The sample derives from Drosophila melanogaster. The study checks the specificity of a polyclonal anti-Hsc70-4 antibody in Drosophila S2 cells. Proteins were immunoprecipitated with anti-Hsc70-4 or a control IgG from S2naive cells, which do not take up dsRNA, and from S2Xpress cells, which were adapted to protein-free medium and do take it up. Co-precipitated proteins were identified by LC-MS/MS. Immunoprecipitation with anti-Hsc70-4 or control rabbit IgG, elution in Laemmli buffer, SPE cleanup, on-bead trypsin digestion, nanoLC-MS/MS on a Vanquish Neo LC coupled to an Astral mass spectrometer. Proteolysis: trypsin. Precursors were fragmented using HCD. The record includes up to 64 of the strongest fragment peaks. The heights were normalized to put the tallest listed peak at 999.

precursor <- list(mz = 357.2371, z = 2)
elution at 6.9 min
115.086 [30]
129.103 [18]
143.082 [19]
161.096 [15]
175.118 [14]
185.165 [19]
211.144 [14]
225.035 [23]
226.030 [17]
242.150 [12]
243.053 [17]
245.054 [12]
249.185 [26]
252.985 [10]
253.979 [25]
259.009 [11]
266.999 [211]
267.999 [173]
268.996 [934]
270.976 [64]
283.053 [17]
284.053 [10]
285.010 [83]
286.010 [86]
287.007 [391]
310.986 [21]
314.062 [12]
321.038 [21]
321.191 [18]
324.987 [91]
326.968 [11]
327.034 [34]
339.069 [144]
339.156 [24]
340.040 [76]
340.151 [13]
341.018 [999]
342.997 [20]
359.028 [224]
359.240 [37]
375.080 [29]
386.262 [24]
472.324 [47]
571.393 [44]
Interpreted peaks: no assignments
Sequence: none found
Observed mass: 712.460 Da